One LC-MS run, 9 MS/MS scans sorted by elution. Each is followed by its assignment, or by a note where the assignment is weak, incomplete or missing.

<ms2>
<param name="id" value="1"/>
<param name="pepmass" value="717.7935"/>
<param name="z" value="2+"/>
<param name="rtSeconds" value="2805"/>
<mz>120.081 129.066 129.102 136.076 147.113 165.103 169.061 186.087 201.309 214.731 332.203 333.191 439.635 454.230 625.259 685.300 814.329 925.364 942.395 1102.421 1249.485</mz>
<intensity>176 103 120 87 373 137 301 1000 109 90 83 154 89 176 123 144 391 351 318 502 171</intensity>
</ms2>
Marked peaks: y1 +K = 147.11 | y4 +SGY = 454.23 | y6 +C[Carbamidomethyl]A = 685.30 | y7 +E = 814.33 | y8 +Q = 942.40 | y9 +C[Carbamidomethyl] = 1102.42 | y10 +F = 1249.49 | y10^2 = 625.26 | b2 +GQ = 186.09 | y1-H2O = 129.10 | y8-NH3 = 925.36 | b2-NH3 = 169.06 | imm. F = 120.08 | imm. Y = 136.08
Likeliest peptide: GQFC[Carbamidomethyl]QEC[Carbamidomethyl]ASGYK
Confidence: 0.99
Formula: C59H87N17O21S2
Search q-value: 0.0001
From protein: Laminin subunit gamma-2 (Lamc2, Q61092)
Order taken from the database: G1-Q2, C7-A8, S9-Y11

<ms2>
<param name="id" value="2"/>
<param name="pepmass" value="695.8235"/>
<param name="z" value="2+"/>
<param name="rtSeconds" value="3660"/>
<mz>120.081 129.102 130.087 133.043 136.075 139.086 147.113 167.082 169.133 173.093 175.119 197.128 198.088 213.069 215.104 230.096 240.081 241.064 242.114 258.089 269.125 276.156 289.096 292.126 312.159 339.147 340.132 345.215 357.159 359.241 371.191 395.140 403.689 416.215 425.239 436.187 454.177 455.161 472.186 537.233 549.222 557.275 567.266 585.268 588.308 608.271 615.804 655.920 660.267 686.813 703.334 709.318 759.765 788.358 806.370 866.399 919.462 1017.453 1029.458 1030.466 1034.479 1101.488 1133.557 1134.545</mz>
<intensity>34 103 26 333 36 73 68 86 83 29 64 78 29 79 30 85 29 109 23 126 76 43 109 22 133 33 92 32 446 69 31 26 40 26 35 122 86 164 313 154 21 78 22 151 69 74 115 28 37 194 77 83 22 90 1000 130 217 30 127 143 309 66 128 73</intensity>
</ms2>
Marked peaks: y1 +K = 147.11 | y2 +E = 276.16 | y3 +C[Carbamidomethyl] = 436.19 | y4 +T = 537.23 | y5 +A = 608.27 | y6 +T = 709.32 | y7 +P = 806.37 | y7^2 = 403.69 | y8 +L = 919.46 | y9 +D = 1034.48 | y10 +V = 1133.56 | y11^2 +P = 615.80 | b2 +C[Carbamidomethyl]P = 258.09 | b3 +V = 357.16 | b4 +D = 472.19 | b5 +L = 585.27 | y1-H2O = 129.10 | y1-NH3 = 130.09 | y7-H2O = 788.36 | y9-NH3 = 1017.45 | b2-H2O = 240.08 | b3-H2O = 339.15 | b4-H2O = 454.18 | b5-H2O = 567.27 | a1 = 133.04 | a2 = 230.10 | a5 = 557.28 | precursor-H2O^2 = 686.81 | internal PV-CO = 169.13 | internal TA = 173.09 | internal PV = 197.13 | internal VD = 215.10 | internal PTAT = 371.19 | internal PVDL = 425.24 | internal PTATC[Carbamidomethyl]E = 660.27
Likeliest peptide: C[Carbamidomethyl]PVDLPTATC[Carbamidomethyl]EK
Confidence: 0.99
Formula: C57H95N15O21S2
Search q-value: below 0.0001
From protein: Integrin alpha-2 (Itga2, Q62469)
Order taken from the database: none

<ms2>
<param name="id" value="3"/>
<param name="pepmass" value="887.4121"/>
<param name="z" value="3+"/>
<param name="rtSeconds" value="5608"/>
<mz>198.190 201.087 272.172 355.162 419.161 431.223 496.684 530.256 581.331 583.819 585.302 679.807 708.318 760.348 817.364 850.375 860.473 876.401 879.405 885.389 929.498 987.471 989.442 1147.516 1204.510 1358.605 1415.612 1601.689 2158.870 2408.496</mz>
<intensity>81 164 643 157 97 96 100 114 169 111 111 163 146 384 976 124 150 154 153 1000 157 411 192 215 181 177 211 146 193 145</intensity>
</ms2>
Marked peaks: y2 +PR = 272.17 | y4 +EE = 530.26 | y6 +TE = 760.35 | y7 +G = 817.36 | y9 +GL = 987.47 | y10 +C[Carbamidomethyl] = 1147.52 | y11 +G = 1204.51 | y13 +PG = 1358.61 | y13^2 = 679.81 | y14 +G = 1415.61 | y14^2 = 708.32 | y16 +GE = 1601.69 | y18^2 +PA = 885.39 | b2 +AE = 201.09 | y18-H2O^2 = 876.40 | internal EPAG = 355.16
Likeliest peptide: AELAYTLEPAGEGPGGC[Carbamidomethyl]GLGTEEEPR
Confidence: 0.90
Formula: C112H174N30O43S
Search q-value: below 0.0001
From protein: Transmembrane protein 132A (Tmem132a, Q922P8)
Order taken from the database: A1-E2, L3-E8, P9-A10, G11-E12, P14-G15, G18-L19, T21-E22, P25-R26

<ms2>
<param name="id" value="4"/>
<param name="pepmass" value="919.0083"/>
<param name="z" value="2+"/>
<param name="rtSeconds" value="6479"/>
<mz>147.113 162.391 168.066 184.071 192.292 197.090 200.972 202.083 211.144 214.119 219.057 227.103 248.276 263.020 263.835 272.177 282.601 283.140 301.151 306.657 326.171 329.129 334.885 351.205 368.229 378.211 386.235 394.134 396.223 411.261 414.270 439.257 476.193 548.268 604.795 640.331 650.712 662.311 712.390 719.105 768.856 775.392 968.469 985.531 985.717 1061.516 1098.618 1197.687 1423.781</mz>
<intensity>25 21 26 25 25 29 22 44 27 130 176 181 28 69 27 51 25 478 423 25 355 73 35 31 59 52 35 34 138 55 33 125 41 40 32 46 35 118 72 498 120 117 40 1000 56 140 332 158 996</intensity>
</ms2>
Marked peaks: y1 +K = 147.11 | y5 = 548.27 | y6 +N = 662.31 | y7 +L = 775.39 | y9 +PI = 985.53 | y10 +L = 1098.62 | y11 +V = 1197.69 | y13 +PE = 1423.78 | y13^2 = 712.39 | b2 +VN = 214.12 | b3 +S = 301.15 | b6 +LPE = 640.33 | b2-NH3 = 197.09 | b3-H2O = 283.14 | b4-H2O = 396.22 | internal NS-H2O = 184.07 | internal NS = 202.08 | internal LP = 211.14 | internal PE = 227.10 | internal PEV = 326.17 | internal LPEV = 439.26
Likeliest peptide: VNSLPEVLPILNSNEAK
Confidence: 0.99
Formula: C81H137N21O27
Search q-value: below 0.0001
Order taken from the database: V1-N2, P5-E6, P9-I10, S13-A16

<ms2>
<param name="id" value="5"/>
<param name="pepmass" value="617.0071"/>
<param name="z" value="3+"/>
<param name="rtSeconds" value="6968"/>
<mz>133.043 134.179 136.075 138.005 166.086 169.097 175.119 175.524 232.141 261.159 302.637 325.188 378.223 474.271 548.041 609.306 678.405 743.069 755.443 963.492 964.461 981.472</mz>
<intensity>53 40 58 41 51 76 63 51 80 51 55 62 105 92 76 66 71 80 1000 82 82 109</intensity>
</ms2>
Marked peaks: y1 +R = 175.12 | y2 +G = 232.14 | y4 +LE = 474.27 | y7 +PAI = 755.44 | y7^2 = 378.22 | b9 = 981.47 | b9-NH3 = 964.46 | internal PA = 169.10 | internal PVQ = 325.19 | imm. C(cam) = 133.04
Likeliest peptide: QPTPVQLGC[Carbamidomethyl]IPAILEGR
Confidence: 0.90
Formula: C81H137N23O24S
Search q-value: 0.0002
From protein: Probable ATP-dependent RNA helicase DDX49 (Ddx49, Q4FZF3)
Order taken from the database: Q1-C9, P11-I13, L14-E15

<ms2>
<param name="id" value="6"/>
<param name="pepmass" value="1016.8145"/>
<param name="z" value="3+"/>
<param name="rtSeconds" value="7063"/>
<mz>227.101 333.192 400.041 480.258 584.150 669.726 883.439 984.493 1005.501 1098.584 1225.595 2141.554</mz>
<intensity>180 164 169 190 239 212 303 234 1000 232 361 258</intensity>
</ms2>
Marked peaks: y2 +WK = 333.19 | y3 +F = 480.26 | y8 = 1005.50 | y10 +GY = 1225.60 | b8 = 883.44 | b9 +T = 984.49 | internal PE = 227.10
Likeliest peptide: DLRPGNMVTITC[Carbamidomethyl]SSYQGYPEAEVFWK
Confidence: 0.60

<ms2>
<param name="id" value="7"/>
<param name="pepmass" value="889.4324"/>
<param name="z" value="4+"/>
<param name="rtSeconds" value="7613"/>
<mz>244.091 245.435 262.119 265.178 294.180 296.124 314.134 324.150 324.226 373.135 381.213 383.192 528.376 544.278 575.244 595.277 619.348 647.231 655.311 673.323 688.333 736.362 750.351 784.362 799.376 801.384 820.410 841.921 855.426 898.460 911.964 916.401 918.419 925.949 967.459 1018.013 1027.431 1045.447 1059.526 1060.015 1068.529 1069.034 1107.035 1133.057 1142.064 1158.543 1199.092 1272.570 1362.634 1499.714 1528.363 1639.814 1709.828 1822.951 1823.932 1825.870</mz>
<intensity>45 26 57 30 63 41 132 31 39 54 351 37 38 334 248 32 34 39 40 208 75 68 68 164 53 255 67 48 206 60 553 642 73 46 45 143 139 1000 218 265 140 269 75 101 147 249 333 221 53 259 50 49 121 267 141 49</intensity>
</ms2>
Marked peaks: y2 +FK = 294.18 | y3 +S = 381.21 | y4 +Y = 544.28 | y5 +E = 673.32 | y6 +Q = 801.38 | y7 +D = 916.40 | y8 +E = 1045.45 | y9 +I = 1158.54 | y10 +N = 1272.57 | b11 = 1362.63 | b12 +H = 1499.71 | b12^2 = 750.35 | b14 +PL = 1709.83 | b14^2 = 855.43 | b15 +L = 1822.95 | b15^2 = 911.96 | b17^2 +PD = 1018.01 | b18^2 +T = 1068.53 | b19^2 +F = 1142.06 | b20^2 +N = 1199.09 | y5-H2O = 655.31 | y6-NH3 = 784.36 | y8-H2O = 1027.43 | b4-H2O = 383.19 | b18-H2O^2 = 1059.53 | b18-NH3^2 = 1060.02 | b19-H2O^2 = 1133.06 | internal DQ = 244.09 | internal FN = 262.12 | internal PDT-H2O = 296.12 | internal PDT = 314.13 | internal PLL = 324.23 | internal EDQ = 373.14 | internal PDTFN = 575.24 | internal PDTFNI = 688.33 | b18^2 13C = 1069.03
Likeliest peptide: IASEFNTLYHWHPLLPDTFNIEDQEYSFK
Confidence: 0.99
Formula: C167H232N38O49
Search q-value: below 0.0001
From protein: Prostaglandin G/H synthase 2 (Ptgs2, Q05769)
Order taken from the database: I1-W11, P13-L14, P16-D17, F28-K29

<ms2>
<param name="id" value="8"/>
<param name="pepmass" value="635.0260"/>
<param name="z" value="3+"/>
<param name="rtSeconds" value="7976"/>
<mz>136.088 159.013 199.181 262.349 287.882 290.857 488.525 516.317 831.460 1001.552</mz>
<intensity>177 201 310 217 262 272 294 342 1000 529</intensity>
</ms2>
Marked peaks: y4 = 516.32 | y7 +DSL = 831.46 | y9 +GL = 1001.55 | a2 = 199.18
Likeliest peptide: LIEGLTFQGLDSLEVLR
Confidence: 0.60

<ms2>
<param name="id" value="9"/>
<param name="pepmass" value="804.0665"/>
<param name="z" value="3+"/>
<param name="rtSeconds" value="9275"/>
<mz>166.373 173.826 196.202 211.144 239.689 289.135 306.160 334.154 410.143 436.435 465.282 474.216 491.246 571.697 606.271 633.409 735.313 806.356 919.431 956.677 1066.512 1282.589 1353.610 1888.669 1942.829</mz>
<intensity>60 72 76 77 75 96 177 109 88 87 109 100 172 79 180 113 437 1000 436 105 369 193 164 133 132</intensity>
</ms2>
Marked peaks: y4 = 491.25 | y5 +D = 606.27 | y6 +E = 735.31 | y7 +A = 806.36 | y8 +L = 919.43 | y9 +F = 1066.51 | y11 +SE = 1282.59 | y12 +A = 1353.61 | b2 +WF = 334.15 | b4-H2O = 474.22 | a2 = 306.16 | internal PL = 211.14
Likeliest peptide: WFSAPLLLEASEFLAEDSQEK
Confidence: 0.90
Formula: C111H164N24O36
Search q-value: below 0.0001
From protein: UDP-glucose:glycoprotein glucosyltransferase 1 (Uggt1, Q6P5E4)
Order taken from the database: W1-F2, S3-E9, S11-E12, S18-K21

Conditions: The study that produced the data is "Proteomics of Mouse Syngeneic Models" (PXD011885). Biological source: Mus musculus. Sample details: strain: 4T1; tumor type: breast cancer; extract: membrane-enriched fraction. Protease used: trypsin. MS instrument: Q Exactive | fragmentation: HCD.